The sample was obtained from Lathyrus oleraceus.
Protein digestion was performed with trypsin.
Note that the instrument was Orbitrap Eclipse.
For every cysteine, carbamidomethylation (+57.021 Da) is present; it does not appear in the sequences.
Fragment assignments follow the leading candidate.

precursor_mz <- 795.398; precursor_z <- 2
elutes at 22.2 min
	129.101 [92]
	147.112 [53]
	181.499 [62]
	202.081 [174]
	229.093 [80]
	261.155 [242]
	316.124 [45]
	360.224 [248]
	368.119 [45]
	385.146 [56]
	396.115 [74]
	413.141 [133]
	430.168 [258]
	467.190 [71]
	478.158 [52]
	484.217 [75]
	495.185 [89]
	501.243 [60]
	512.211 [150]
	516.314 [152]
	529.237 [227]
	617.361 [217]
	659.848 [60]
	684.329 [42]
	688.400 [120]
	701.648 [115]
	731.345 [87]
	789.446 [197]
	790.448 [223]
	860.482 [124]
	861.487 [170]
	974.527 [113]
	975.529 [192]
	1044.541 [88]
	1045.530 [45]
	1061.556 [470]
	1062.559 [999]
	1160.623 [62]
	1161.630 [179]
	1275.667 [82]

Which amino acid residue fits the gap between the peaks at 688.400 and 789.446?
Spacing 101.046 -> threonine (T), residue mass 101.048.

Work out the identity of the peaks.
y1-H2O (129.101), y1 (147.112), b2 (202.081), internal-NN (229.093), y2 (261.155), b3 (316.124), y3 (360.224), b4-NH3 (413.141), b4 (430.168), a5 (501.243), b5-NH3 (512.211), y5 (516.314), b5 (529.237), y6 (617.361), y7 (688.400), y8 (789.446), y9 (860.482), y10 (974.527), y11-NH3 (1044.541), y11 (1061.556), y12 (1160.623)

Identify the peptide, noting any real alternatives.
SNNNVSNATATGVVNK
Estimated probability: 99%